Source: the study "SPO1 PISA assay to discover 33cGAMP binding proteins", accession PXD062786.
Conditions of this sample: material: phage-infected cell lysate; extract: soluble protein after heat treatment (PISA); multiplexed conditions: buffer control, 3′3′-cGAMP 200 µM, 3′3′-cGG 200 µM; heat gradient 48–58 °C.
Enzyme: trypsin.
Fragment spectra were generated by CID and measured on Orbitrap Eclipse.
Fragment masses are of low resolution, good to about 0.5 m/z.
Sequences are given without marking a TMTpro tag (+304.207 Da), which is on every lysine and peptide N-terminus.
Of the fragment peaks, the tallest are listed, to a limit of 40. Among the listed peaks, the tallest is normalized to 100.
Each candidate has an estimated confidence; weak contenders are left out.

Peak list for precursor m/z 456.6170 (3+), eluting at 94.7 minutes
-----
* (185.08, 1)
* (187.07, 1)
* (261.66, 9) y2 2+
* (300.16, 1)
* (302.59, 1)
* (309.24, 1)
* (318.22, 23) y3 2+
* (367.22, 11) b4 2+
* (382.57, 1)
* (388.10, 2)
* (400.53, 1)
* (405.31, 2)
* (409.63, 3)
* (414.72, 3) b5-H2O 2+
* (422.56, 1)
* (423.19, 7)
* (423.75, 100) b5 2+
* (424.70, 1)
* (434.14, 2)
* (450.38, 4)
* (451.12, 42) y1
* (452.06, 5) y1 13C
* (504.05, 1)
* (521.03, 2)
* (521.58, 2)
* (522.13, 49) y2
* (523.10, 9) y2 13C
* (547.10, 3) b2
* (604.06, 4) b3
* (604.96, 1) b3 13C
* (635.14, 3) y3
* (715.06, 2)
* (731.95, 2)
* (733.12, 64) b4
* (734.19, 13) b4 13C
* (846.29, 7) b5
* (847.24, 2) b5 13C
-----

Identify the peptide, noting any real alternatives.
EIGELAK
Posterior probability: 99%
Alternative assignments: none

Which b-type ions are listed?
b2, b3, b4 and b5.

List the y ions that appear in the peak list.
y1, y2 and y3.